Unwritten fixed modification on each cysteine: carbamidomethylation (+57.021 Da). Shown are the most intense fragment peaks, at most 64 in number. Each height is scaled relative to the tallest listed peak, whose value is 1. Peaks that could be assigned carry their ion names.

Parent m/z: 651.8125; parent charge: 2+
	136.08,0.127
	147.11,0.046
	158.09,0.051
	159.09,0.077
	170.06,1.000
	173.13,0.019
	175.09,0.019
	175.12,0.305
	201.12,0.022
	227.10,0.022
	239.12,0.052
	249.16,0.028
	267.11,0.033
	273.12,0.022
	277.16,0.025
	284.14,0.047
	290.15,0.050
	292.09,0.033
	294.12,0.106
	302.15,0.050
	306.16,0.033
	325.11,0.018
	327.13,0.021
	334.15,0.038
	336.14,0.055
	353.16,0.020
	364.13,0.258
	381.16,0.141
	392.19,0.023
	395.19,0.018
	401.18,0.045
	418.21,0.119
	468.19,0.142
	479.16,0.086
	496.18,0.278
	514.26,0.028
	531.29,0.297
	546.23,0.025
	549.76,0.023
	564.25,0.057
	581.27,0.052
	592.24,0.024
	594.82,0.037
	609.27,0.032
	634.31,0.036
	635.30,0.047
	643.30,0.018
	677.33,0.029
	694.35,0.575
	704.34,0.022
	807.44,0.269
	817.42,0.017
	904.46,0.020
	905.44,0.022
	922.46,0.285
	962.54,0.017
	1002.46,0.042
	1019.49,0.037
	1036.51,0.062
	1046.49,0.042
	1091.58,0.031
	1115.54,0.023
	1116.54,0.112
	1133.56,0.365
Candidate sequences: not identified

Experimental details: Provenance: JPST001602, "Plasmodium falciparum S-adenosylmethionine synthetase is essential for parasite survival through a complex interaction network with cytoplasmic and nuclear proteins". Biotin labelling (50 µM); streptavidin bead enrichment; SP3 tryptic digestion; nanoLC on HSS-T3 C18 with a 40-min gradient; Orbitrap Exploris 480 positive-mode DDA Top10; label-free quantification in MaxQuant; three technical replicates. Sample details: organism: Plasmodium falciparum; strain: NF54; extract: streptavidin pull-down of biotinylated proteins; method: nanoLC-MS/MS Orbitrap Exploris 480 DDA positive mode. The peptides result from digestion with trypsin. The fragments were produced by HCD.